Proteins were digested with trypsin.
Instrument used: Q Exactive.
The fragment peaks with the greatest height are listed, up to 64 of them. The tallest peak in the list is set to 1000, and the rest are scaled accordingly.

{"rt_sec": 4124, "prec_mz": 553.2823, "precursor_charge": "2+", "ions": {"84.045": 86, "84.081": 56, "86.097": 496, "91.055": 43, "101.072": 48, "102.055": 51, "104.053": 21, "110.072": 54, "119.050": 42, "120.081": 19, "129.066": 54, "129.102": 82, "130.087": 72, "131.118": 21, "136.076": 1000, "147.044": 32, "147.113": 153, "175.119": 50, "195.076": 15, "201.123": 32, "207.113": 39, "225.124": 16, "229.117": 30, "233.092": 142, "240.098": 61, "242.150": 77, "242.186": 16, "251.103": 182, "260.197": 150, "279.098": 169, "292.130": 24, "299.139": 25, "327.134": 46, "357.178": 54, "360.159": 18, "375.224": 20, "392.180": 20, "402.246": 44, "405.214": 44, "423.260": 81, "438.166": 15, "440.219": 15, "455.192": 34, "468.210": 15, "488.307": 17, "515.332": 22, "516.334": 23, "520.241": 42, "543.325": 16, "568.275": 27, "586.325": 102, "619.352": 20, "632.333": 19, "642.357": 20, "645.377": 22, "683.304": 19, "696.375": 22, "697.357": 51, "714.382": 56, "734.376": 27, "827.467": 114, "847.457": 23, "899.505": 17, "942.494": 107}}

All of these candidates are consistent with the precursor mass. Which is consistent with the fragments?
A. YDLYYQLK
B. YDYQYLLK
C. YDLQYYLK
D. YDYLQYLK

Candidate C: YDLQYYLK. Matched b and y ion counts: 7 for A, 5 for B, 11 for C and 7 for D.

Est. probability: 0.99
What each peak is: Q-NH3 immonium 84.045, K-NH3 immonium 84.081, L/I immonium 86.097, Q immonium 101.072, y1-H2O 129.102, y1-NH3 130.087, Y immonium 136.076, y1 147.113, DL-CO internal 201.123, DL internal 229.117, LQ internal 242.150, y2-H2O 242.186, a2 251.103, y2 260.197, b2 279.098, QY internal 292.130, YY-CO internal 299.139, YY internal 327.134, DLQ internal 357.178, b3 392.180, LQY internal 405.214, y3 423.260, YYL internal 440.219, QYY internal 455.192, b4 520.241, LQYY internal 568.275, y4 586.325, b5 683.304, y5-NH3 697.357, y5 714.382, y6 827.467, y7 942.494